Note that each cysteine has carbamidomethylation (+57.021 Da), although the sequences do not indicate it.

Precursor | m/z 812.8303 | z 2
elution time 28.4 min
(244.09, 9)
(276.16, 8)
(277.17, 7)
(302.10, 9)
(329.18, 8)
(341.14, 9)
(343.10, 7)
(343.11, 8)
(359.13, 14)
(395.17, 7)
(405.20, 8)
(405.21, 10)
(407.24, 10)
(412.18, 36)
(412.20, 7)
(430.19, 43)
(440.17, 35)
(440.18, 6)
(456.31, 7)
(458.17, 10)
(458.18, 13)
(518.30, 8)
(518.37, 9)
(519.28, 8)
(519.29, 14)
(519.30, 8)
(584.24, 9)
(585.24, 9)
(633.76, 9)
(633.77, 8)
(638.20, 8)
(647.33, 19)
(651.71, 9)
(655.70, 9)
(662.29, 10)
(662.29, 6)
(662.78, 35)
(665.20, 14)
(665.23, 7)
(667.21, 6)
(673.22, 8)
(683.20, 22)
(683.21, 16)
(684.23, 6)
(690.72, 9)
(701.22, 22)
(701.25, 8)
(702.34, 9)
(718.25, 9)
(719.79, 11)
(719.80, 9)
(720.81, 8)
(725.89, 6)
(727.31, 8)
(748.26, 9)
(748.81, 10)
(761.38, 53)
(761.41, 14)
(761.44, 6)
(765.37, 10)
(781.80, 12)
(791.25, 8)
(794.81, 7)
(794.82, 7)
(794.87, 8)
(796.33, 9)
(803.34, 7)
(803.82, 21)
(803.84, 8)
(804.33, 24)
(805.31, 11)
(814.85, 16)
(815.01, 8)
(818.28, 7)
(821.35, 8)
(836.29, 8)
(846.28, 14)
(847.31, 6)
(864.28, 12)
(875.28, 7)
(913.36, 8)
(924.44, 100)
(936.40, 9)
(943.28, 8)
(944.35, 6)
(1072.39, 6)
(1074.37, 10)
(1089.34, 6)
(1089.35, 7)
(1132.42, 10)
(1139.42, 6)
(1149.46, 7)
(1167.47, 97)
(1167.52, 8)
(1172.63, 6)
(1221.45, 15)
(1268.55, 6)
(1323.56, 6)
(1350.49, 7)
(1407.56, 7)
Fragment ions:
276.16: y2 +TR
405.21: y3 +E
518.30: y4 +L
647.33: y5 +E
761.38: y6 +N
924.44: y7 +Y
1167.47: y8 +Y[Phospho]
584.24: y8^2
633.77: y9^2 +V
1323.56: y10 +G
662.29: y10^2
719.80: y11^2 +D
302.10: b3 +EGD
458.18: b5 +GV
701.22: b6 +Y[Phospho]
864.28: b7 +Y
1149.46: y8-H2O
440.17: b5-H2O
683.21: b6-H2O
846.28: b7-H2O
1089.35: b9-H2O
430.19: a5
673.22: a6
803.82: precursor-H2O^2
804.33: precursor-NH3^2
Top hit: EGDGVY[Phospho]YNELETR (confidence 0.99)
Calculated mass: 1623.6454 Da
Matched intensity: 45%
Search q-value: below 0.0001
Source protein: RNA polymerase II-associated factor 1 homolog (PAF1, Q8N7H5)
Species: Homo sapiens
Measured neutral mass: 1623.646 Da
Order taken from the database: E1-G2, T12-R13

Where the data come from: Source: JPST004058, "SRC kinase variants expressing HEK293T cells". Sample species: Homo sapiens. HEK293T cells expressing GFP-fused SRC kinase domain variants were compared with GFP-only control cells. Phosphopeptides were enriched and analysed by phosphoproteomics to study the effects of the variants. Recorded for this sample: strain: HEK293T; material: cell lysate; extract: TiO2 phosphopeptide enrichment. Proteolytic enzyme: trypsin.